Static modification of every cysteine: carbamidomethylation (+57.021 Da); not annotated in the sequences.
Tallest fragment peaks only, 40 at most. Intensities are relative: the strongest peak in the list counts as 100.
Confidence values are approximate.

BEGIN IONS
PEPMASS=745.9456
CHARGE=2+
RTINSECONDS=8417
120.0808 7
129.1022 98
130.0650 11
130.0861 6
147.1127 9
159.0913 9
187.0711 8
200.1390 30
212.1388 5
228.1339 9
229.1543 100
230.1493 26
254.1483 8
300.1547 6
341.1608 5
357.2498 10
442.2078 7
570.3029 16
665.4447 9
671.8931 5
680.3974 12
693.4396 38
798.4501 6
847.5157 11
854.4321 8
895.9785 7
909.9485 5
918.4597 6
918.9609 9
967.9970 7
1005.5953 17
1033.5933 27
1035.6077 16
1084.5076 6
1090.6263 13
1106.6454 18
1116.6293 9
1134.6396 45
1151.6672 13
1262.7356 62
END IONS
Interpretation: NIPRLVPGWTKPI (secure, 99%)
Modifications: none; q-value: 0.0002; Protein: Isocitrate dehydrogenase [NADP], mitochondrial (IDH2, P48735); Location: 156-168; Measured neutral mass: 1489.877 Da
Matched peaks:
159.09: imm(W)
200.14: a2
212.14: int. TK-H2O
228.13: b2
229.15: y2
230.15: int. TK
254.15: int. VPG
341.16: int. PGW
357.25: y3
442.21: int. PGWT
570.30: int. PGWTK
665.44: a6
680.40: b12++
693.44: b6
798.45: y7
847.52: b8
1005.60: a9
1033.59: b9
1106.65: a10
1116.63: b10-H2O
1134.64: b10
1262.74: b11

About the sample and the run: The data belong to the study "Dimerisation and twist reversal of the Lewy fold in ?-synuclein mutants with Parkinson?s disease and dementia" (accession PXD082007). Sample: Homo sapiens. Recorded for this sample: material: brain; extract: sarkosyl-insoluble fraction; method: label-free LC-MS/MS, Q Exactive Plus. Protease used: trypsin. Frag. method: HCD.